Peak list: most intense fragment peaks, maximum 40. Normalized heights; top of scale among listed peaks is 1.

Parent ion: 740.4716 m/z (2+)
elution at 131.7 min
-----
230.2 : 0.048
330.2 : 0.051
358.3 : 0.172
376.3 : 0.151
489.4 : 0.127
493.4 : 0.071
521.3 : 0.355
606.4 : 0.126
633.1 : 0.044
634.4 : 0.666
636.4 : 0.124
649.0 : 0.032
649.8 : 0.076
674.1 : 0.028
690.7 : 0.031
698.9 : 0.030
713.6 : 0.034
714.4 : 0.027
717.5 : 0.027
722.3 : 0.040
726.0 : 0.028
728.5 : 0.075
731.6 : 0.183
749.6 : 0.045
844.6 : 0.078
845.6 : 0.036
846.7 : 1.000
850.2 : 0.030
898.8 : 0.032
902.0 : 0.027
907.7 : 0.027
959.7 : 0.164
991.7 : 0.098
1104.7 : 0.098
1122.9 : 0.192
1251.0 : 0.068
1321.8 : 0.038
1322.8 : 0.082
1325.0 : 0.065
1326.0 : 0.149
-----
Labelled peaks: 376.3 y1 | 489.4 y2 | 636.4 y3 | 749.6 y4 | 846.7 y5 | 959.7 y6 | 1122.9 y7 | 358.3 b1 | 521.3 b2 | 634.4 b3 | 844.6 b5 | 991.7 b6 | 1104.7 b7 | 330.2 a1 | 493.4 a2 | 606.4 a3 | 731.6 p-H2O(2+) | 845.6 b5 13C
Peptide candidates:
#1 [TMT6plex]-QYLPLFIK[TMT6plex] - confident
Chemical formula: C68[13C]8H120N12[15N]2O15 | Theoretical neutral mass: 1478.9267 Da | Source protein: Apoptosis inhibitory 5 (PAPYR_4400, A0ABQ8UMG6) | Precursor neutral mass: 1478.929 Da | Specificity: one end was not made by the enzyme | Stretches of unproven order: none

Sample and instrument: Sample: Paratrimastix pyriformis. The sample was digested using trypsin. Fragmentation by CID; spectra measured on Orbitrap Fusion. MS2 resolution: low (0.5 m/z tolerance).